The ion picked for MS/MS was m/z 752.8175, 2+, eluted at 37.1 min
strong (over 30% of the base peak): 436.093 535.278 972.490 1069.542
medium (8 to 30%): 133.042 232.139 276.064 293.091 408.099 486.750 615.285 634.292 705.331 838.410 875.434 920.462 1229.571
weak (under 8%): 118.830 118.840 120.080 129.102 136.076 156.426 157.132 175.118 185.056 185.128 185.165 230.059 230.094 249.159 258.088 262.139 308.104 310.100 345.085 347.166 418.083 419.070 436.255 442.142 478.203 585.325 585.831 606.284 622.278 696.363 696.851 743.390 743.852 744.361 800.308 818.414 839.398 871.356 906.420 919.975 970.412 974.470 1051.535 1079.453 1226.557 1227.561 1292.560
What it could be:
1. C[Carbamidomethyl]DC[Carbamidomethyl]PPGLAVGMDGR - 99%
Chemical formula: C59H97N19O21S3 | Share of listed intensity explained: 77% | From protein: Fibrillin-2 (FBN2, P35556)
Annotation: a1 = 133.042, internal LA-CO = 157.132, y1 = 175.118, internal LA = 185.128, internal C[Carbamidomethyl]P-CO = 230.094, y2 = 232.139, internal C[Carbamidomethyl]P = 258.088, b2 = 276.064, y3 = 347.166, a3 = 408.099, b3-H2O = 418.083, b3 = 436.093, internal PPGLA = 436.255, y4 = 478.203, y10++ = 486.750, y11++ = 535.278, y12-H2O++ = 606.284, y12++ = 615.285, y6 = 634.292, y7 = 705.331, b7 = 800.308, y8 = 818.414, y9 = 875.434, b9 = 970.412, y10 = 972.490, y11-H2O = 1051.535, y11 = 1069.542, y12 = 1229.571

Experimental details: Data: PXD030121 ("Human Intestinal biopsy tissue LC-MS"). Sample origin: Homo sapiens. Sample conditions: material: colon biopsy tissue; clinical group: severe ulcerative colitis; treatment: none (no infliximab history). The proteins were cleaved with trypsin. Instrument: Orbitrap Exploris 480, HCD.